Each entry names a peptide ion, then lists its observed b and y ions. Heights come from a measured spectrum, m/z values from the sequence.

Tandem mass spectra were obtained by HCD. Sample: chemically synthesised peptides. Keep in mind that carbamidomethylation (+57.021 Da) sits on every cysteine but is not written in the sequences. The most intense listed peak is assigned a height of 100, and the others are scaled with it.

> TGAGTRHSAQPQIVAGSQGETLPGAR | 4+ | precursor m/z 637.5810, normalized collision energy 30
[1018.00, 4.24%](b21^2) [967.48, 6.94%](b20^2) [967.47, 6.94%](b10) [928.48, 2.51%](y9) [902.96, 10.08%](b19^2)
[874.45, 11.63%](b18^2) [810.42, 12.98%](b17^2) [800.43, 36.79%](y8) [768.37, 3.19%](b8) [766.90, 23.27%](b16^2)
[743.40, 10.74%](y7) [738.39, 26.07%](b15^2) [702.87, 41.92%](b14^2) [679.00, 3.54%](b21^3) [653.34, 39.11%](b13^2)
[645.32, 3.20%](b20^3) [614.36, 38.40%](y6) [602.31, 12.71%](b19^3) [596.79, 10.49%](b12^2) [583.30, 1.51%](b18^3)
[572.29, 1.68%](y12^2) [540.61, 6.22%](b17^3) [513.31, 16.37%](y5) [511.60, 2.27%](b16^3) [492.60, 4.20%](b15^3)
[484.24, 2.36%](b10^2) [468.92, 3.55%](b14^3) [464.75, 1.64%](y9^2) [435.89, 3.10%](b13^3) [400.23, 100.00%](y4)
[303.18, 6.67%](y3) [287.14, 1.74%](b4) [257.16, 2.47%](y5^2) [200.62, 16.55%](y4^2) [175.12, 5.01%](y1)
[159.08, 3.35%](b2)

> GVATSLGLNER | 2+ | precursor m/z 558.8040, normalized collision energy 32
[960.51, 35.33%](y9) [942.49, 6.59%](b10) [889.47, 37.45%](y8) [788.43, 57.71%](y7) [701.39, 38.55%](y6)
[699.40, 0.15%](b8) [588.31, 100.00%](y5) [586.32, 0.39%](b7) [531.29, 13.38%](y4) [530.29, 0.13%](y10^2)
[529.30, 1.23%](b6) [480.76, 0.56%](y9^2) [445.24, 2.24%](y8^2) [418.20, 15.34%](y3) [416.21, 2.03%](b5)
[394.72, 1.72%](y7^2) [351.20, 3.99%](y6^2) [329.18, 9.16%](b4) [304.16, 3.85%](y2) [294.66, 0.19%](y5^2)
[228.13, 23.40%](b3) [175.12, 9.83%](y1) [157.10, 47.24%](b2)

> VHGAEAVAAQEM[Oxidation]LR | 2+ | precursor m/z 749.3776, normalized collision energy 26
[1323.64, 0.71%](b13) [1261.62, 66.31%](y12) [1210.55, 0.74%](b12) [1204.60, 7.95%](y11) [1133.56, 14.43%](y10)
[1063.52, 1.45%](b11) [1004.52, 18.71%](y9) [934.47, 6.60%](b10) [933.48, 17.33%](y8) [834.41, 36.47%](y7)
[806.42, 6.21%](b9) [763.38, 17.53%](y6) [735.38, 14.34%](b8) [699.84, 88.23%](y13^2) [692.34, 8.97%](y5)
[664.34, 28.27%](b7) [565.27, 26.17%](b6) [564.28, 4.34%](y4) [532.26, 0.53%](b11^2) [494.24, 22.07%](b5)
[435.24, 3.44%](y3) [365.19, 19.23%](b4) [294.16, 19.59%](b3) [288.20, 2.01%](y2) [237.13, 100.00%](b2)
[175.12, 4.41%](y1)

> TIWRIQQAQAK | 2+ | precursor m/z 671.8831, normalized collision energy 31
[1196.65, 45.97%](b10) [1128.63, 35.30%](y9) [1125.62, 89.60%](b9) [997.56, 100.00%](b8) [926.52, 62.16%](b7)
[798.46, 56.59%](b6) [786.45, 15.49%](y7) [673.36, 11.67%](y6) [670.40, 13.78%](b5) [621.36, 4.62%](y10^2)
[598.83, 14.67%](b10^2) [564.82, 29.25%](y9^2) [563.31, 4.95%](b9^2) [557.32, 28.47%](b4) [545.30, 18.58%](y5)
[499.28, 18.23%](b8^2) [463.76, 26.59%](b7^2) [417.25, 30.62%](y4) [399.73, 3.57%](b6^2) [346.21, 25.56%](y3)
[218.15, 91.21%](y2) [215.14, 40.72%](b2) [147.11, 88.67%](y1)